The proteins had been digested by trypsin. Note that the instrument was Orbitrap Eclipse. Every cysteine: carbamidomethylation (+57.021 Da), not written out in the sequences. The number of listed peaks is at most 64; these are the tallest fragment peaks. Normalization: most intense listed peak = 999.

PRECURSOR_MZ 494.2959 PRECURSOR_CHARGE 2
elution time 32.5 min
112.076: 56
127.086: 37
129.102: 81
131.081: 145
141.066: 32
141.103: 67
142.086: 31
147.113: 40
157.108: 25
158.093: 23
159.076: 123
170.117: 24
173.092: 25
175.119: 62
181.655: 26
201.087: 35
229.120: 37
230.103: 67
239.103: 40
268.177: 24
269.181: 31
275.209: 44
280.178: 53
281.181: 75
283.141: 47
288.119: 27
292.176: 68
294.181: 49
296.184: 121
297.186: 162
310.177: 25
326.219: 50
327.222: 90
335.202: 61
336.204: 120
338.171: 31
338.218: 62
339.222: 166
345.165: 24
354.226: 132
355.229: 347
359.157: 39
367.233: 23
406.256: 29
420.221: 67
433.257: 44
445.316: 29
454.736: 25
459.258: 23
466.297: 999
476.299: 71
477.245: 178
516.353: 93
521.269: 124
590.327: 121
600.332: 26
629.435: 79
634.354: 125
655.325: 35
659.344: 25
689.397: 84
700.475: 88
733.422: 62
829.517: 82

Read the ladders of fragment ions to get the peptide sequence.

Neutral precursor mass: 986.577 Da, from m/z 494.2959 at charge 2+.

For the y series, read from the C-terminus and start from water plus a proton (19.018):
y1 147.113: +128.095 = K
y2 275.209: +128.096 = K
y4 445.316: +170.107 = a gap, perhaps A + V, or G + L/I
y5 516.353: +71.037 = A
y6 629.435: +113.082 = L/I
y7 700.475: +71.040 = A
y8 829.517: +129.042 = E
From the final y ion to the whole peptide (MH+): 158.07 = a gap, perhaps A + S, or G + T

b series, reading in from the N-terminus, initial value a proton (1.007):
b2 159.076: +158.069 = a gap, perhaps A + S, or G + T
b3 288.119: +129.043 = E
b4 359.157: +71.038 = A

The steps fix [158.069]EALA[170.107]KK, where a mass stands for residues that they leave open. Mass does not tell L from I, so L stands for either.

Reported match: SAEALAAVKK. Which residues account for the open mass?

SA weighs 158.069, for the gap of 158.069.
AV weighs 170.106, for the gap of 170.107.
The peptide's calculated mass is 986.576 Da.

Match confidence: 99%
Peak annotations: [(131.081, "a2"), (159.076, "b2"), (516.353, "y5"), (700.475, "y7"), (829.517, "y8"), (129.102, "y1-H2O"), (629.435, "y6"), (275.209, "y2"), (147.113, "y1"), (359.157, "b4"), (141.066, "b2-H2O"), (445.316, "y4"), (406.256, "y8-H2O^2"), (288.119, "b3")]